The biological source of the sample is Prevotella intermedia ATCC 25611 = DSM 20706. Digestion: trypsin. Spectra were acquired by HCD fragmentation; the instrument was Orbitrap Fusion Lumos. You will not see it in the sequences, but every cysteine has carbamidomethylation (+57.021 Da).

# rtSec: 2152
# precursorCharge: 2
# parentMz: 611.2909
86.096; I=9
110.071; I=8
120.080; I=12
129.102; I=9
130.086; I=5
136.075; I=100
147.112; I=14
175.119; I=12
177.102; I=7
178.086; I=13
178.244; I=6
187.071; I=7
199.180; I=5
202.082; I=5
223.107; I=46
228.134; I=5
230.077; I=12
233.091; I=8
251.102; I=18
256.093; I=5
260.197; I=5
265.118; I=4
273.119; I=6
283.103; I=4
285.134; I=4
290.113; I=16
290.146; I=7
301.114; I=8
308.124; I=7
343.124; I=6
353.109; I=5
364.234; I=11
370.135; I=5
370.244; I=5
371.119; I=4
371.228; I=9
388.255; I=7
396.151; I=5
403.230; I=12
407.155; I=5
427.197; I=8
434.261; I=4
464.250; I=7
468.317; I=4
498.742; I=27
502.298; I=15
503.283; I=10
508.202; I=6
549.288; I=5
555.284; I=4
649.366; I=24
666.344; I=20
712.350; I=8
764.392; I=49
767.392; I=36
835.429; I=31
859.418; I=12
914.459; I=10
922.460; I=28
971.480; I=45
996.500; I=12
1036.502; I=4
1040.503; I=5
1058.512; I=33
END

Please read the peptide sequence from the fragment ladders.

The precursor, m/z 611.2909 with charge state 2+, has neutral mass 1220.567 Da.

y-ion series, C-terminus onward, starting at 19.018 (water plus a proton):
y1 147.112: +128.094 = K
y2 260.197: +113.085 = L/I
y3 388.255: +128.058 = Q
y4 503.283: +115.028 = D
y5 666.344: +163.061 = Y
y6 767.392: +101.048 = T
y7 914.459: +147.067 = F
y8 971.480: +57.021 = G
y9 1058.512: +87.032 = S
Gap between the last y ion and the whole peptide (MH+): 163.06 = Y

b ladder from the N-terminus, baseline proton = 1.007:
b2 251.102: +250.095 = possibly S + Y
b3 308.124: +57.022 = G

The peptide that matches is YSGFTYDQLK, with a calculated mass of 1220.571 Da. The steps do not tell L from I, so the letters chosen there are not shown by the ladders.

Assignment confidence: high
Explained peaks: 147.11 y1; 260.20 y2; 388.26 y3; 503.28 y4; 666.34 y5; 767.39 y6; 914.46 y7; 971.48 y8; 1058.51 y9; 251.10 b2; 308.12 b3; 129.10 y1-H2O; 130.09 y1-NH3; 370.24 y3-H2O; 371.23 y3-NH3; 1040.50 y9-H2O; 233.09 b2-H2O; 290.11 b3-H2O; 223.11 a2; 265.12 internal TY; 407.16 internal YDQ; 508.20 internal TYDQ; 86.10 imm L/I; 120.08 imm F; 136.08 imm Y